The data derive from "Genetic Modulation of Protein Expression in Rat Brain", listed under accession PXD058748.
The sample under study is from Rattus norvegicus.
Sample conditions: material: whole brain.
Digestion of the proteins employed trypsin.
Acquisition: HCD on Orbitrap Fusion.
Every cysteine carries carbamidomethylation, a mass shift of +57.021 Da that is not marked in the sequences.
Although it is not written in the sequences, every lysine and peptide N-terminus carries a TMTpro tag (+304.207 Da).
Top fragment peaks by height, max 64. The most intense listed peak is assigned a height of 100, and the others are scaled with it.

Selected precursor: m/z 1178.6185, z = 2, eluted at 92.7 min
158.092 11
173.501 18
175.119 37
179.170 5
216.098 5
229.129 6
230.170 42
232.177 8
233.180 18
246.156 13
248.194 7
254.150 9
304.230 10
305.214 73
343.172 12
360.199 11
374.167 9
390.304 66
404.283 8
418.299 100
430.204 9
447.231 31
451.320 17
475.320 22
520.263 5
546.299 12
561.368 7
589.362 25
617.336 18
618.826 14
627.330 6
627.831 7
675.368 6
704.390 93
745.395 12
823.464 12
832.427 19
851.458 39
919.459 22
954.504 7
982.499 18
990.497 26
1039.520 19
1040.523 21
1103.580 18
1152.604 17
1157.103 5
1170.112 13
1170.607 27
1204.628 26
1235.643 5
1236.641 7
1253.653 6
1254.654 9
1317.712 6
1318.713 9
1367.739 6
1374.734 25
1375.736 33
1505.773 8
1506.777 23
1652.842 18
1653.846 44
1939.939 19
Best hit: LGNDFMGLTLASSQAVSNAR
Estimated confidence: 99%
PTMs: only the fixed ones
Molecular formula: C94[13C]7H167N27[15N]2O33S
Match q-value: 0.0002
Order not fixed by the main ion series: none
Labelled peaks: 418.299: b(1) | 704.390: b(4) | 305.214: cleaved tag | 390.304: a(1) | 851.458: b(5) | 175.119: y(1) | 1375.736: y(14) M+1 | 447.231: y(4) | 1170.607: p-17(2+) M+1 | 990.497: y(10) | 1204.628: y(12) | 589.362: b(3) | 1374.734: y(14) | 475.320: b(2) | 919.459: y(9) | 1040.523: b(7) M+1 | 1039.520: b(7) | 832.427: y(8) | 617.336: y(6) | 982.499: b(6) | 1652.842: y(16) | 1103.580: y(11) | 1152.604: b(8) | 1170.112: p-17(2+) | 246.156: y(2) | 823.464: a(5) | 546.299: y(5) | 745.395: y(7) | 343.172: y(3)-17 | 158.092: y(1)-17 | 360.199: y(3) | 374.167: ASSQ internal | 1254.654: b(9) M+1 | 430.204: y(4)-17 | 1318.713: y(13) M+1 | 1505.773: y(15) | 561.368: a(3) | 954.504: a(6) | 1236.641: b(9)-18 M+1 | 1317.712: y(13) | 1253.653: b(9) | 229.129: y(2)-17 | 216.098: SQ internal | 1235.643: b(9)-18